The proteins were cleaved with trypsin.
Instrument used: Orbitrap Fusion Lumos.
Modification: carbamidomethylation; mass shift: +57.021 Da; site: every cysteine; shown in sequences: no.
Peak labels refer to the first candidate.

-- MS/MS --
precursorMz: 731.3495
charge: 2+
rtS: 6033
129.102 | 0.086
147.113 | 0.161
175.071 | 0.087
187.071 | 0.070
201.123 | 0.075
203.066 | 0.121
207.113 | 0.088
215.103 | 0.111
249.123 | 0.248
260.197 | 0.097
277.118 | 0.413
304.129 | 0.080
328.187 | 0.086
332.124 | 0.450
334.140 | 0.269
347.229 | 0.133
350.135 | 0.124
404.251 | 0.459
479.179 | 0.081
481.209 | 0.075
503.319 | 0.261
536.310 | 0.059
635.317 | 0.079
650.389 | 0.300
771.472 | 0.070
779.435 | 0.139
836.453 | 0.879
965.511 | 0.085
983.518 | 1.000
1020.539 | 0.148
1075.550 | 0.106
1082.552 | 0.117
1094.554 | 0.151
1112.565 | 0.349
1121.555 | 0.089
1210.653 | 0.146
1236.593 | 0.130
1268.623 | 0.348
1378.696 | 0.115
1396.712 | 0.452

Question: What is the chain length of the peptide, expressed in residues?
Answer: 13 residues long.

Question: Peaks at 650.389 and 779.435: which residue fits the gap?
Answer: Gap of 129.046 observed, consistent with residue mass 129.043 for glutamate (E).

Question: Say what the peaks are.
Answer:
147.113 → y1
260.197 → y2
347.229 → y3
404.251 → y4
503.319 → y5
650.389 → y6
779.435 → y7
836.453 → y8
983.518 → y9
1112.565 → y10
203.066 → b2
350.135 → b3
479.179 → b4
129.102 → y1-H2O
965.511 → y9-H2O
1094.554 → y10-H2O
332.124 → b3-H2O
175.071 → a2
187.071 → int. GE
201.123 → int. SI
249.123 → int. FE-CO
277.118 → int. FE
334.140 → int. EFG
481.209 → int. FEFG

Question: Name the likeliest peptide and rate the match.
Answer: DSFEFGEFVGSIK - confident